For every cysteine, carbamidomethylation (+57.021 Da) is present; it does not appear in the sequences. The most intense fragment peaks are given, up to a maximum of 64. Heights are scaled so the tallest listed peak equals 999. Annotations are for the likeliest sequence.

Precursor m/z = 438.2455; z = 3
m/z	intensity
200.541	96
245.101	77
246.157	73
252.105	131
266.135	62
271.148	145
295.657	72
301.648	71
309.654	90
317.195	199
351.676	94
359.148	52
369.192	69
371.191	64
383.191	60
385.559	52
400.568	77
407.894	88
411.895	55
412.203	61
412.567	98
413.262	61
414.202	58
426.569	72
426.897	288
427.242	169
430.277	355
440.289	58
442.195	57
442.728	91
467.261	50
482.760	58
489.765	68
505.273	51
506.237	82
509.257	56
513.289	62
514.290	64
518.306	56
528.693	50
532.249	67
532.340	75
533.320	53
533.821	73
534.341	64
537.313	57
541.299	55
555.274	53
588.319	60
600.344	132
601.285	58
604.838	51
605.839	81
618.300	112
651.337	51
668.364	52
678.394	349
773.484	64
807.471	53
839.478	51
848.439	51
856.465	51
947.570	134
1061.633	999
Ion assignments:
y2: 246.157
b2: 252.105
b5-NH3(2+): 309.654
y3: 317.195
b6-NH3(2+): 383.191
y4: 430.277
b8-H2O(2+): 489.765
y5-NH3: 514.290
int. RLFT: 518.306
b5-NH3: 618.300
y6: 678.394
y8: 947.570
y9: 1061.633
Top candidate: NHNRLFTIAAR (near certain)
Modifications: none | Calculated mass: 1311.7160 Da | Precursor mass error: -1.0 ppm | Explained intensity: 42% | Bonds covered: 6 of 10 | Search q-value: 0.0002 | Protein match: Outer membrane receptor for ferrienterochelin and colicins (SAMN05444388_108106, A0A1M5RDD6) | Position in protein: 303-313 | Protein's organism: Flavobacterium johnsoniae | Neutral mass: 1311.715 Da | Order not shown by the fragments: N1-H2, R4-L5, F6-T7, A10-R11

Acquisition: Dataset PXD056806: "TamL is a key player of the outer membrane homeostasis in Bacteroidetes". Taxonomy: Flavobacterium johnsoniae. Experimental condition: medium: CYE medium. The proteins were cleaved with trypsin. Tandem mass spectra were obtained on timsTOF Pro.